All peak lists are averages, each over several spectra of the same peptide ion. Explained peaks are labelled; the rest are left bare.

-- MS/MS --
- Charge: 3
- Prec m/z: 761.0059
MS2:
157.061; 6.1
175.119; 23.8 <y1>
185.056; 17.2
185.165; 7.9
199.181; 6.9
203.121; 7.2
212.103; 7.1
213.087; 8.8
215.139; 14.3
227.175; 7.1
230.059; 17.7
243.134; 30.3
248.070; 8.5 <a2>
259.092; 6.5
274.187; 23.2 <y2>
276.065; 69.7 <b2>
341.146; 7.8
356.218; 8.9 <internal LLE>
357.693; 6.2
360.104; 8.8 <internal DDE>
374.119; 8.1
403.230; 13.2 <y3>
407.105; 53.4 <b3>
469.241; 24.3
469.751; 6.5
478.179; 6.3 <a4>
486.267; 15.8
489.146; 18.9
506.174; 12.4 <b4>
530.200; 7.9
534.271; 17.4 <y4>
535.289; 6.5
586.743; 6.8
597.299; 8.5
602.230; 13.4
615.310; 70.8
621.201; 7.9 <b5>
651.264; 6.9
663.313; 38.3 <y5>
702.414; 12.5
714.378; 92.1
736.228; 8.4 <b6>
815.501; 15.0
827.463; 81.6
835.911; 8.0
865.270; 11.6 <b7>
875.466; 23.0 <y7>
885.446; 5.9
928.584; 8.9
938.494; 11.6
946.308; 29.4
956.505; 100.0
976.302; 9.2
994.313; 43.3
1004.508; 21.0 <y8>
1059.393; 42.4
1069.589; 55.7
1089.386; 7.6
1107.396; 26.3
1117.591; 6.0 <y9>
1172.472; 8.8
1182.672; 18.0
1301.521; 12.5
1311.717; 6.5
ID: (cam)-CDMVDDEE(cam)LLELVEMEVR, probability 45%; alternatively (cam)-CDMVDDEELLE(cam)LVEMEVR, probability 35%; alternatively (cam)-CDMVDDE(cam)ELLELVEMEVR, probability 10%

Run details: Biological source: Escherichia coli. Fragmented using HCD.